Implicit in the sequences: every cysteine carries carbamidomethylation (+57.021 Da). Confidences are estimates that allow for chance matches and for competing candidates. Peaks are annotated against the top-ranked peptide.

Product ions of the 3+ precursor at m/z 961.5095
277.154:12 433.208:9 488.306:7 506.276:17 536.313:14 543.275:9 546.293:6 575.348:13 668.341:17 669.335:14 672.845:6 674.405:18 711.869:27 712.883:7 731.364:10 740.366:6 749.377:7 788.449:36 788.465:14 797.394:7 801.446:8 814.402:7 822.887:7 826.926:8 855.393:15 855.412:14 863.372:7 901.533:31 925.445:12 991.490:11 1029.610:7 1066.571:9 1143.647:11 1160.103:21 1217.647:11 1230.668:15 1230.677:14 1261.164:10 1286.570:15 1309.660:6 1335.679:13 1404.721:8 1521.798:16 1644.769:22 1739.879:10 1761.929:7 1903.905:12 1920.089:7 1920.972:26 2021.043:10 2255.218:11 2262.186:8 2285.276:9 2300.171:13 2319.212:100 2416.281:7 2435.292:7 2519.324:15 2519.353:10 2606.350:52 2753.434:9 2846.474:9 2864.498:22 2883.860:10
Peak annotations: y4 = 488.306 | y5 +S = 575.348 | y6 +V = 674.405 | y7 +N = 788.449 | y8 +I = 901.533 | y9 +Q = 1029.610 | y10 +N = 1143.647 | y11 +S = 1230.668 | y18 = 2021.043 | y20 +QL = 2262.186 | y21 +G = 2319.212 | y21^2 = 1160.103 | y23 +SI = 2519.324 | y24 +S = 2606.350 | b2 +IY = 277.154 | b7 = 749.377 | b13^2 = 711.869 | b14 +V = 1521.798 | b15^2 +M = 826.926 | b16 +S = 1739.879 | b18^2 +NQ = 991.490 | y12-NH3^2 = 672.845 | y21-CH4SO = 2255.218 | b4-H2O = 433.208 | b5-H2O = 546.293 | b7-H2O = 731.364 | b13-H2O = 1404.721
Possible sequences:
- IYSSIGQLIM(+15.99)KGN(+0.98)VMSNQINVSELVK (0.95)
Modifications: oxidation on M10 and deamidation on N13; Chemical formula: C125H212N32O41S2; Monoisotopic mass: 2881.4929 Da; Bond coverage: 16 of 25; Source protein: T9SS C-terminal target domain-containing protein (D1632_17430, A0A3M7L5T4); Neutral mass: 2881.507 Da

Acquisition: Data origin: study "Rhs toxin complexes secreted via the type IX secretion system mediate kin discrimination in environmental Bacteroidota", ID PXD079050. The sample material stems from Chryseobacterium nematophagum. Experimental condition: material: culture supernatant (secreted proteins); genotype: wild type; time: overnight culture; extract: TCA precipitation. Cleaved with trypsin. Measurements were performed with timsTOF HT as the instrument.